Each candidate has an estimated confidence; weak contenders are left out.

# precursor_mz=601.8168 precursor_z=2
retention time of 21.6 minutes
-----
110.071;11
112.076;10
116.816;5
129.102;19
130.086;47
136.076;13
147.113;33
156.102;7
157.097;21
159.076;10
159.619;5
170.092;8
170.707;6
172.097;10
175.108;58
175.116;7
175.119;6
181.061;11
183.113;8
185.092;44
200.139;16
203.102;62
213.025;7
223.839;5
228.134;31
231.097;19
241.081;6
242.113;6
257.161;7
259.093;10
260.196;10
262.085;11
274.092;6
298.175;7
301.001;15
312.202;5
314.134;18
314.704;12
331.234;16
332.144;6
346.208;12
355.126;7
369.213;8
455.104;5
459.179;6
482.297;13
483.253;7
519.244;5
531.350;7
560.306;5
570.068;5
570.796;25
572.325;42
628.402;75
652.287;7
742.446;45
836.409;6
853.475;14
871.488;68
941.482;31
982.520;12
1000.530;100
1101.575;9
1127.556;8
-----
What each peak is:
m/z 147.113: y1 +K
m/z 260.196: y2 +I
m/z 331.234: y3 +A
m/z 531.350: y4 +K[+72.0211]
m/z 628.402: y5 +P
m/z 314.704: y5^2
m/z 742.446: y6 +N
m/z 871.488: y7 +E
m/z 1000.530: y8 +E
m/z 1101.575: y9 +T
m/z 203.102: b2 +TT
m/z 332.144: b3 +E
m/z 129.102: y1-18
m/z 130.086: y1-17
m/z 853.475: y7-18
m/z 982.520: y8-18
m/z 185.092: b2-18
m/z 314.134: b3-18
m/z 175.108: a2
m/z 231.097: TE internal
m/z 241.081: EE-18 internal
m/z 259.093: EE internal
m/z 298.175: PK[+72.0211] internal
m/z 369.213: PK[+72.0211]A internal
m/z 482.297: PK[+72.0211]AI internal
m/z 483.253: NPK[+72.0211]A internal
What it could be:
1. TTEENPK[+72.0211]AIK (prob. 90%)
Modifications: lactylation on K7; Molecular formula: C51H87N13O20; Bonds covered: 9 of 9; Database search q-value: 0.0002; Neutral mass: 1201.619 Da; Residues whose order the peaks leave open: none

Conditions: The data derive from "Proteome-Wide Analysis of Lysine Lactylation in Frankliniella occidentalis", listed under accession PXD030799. The sample derives from Frankliniella sp. BIOUG14947-G11. Whole thrips ground in liquid nitrogen, urea lysis, TCA precipitation, trypsin digestion, anti-L-lactyllysine antibody immunoaffinity enrichment; nanoLC reversed-phase C18, 60 min gradient, Orbitrap data-dependent MS/MS (HCD). The sample: material: whole insect; extract: anti-lactyllysine immunoaffinity enrichment. The peptides come from proteins digested with trypsin. Which instrument and fragmentation? Q Exactive HF and HCD.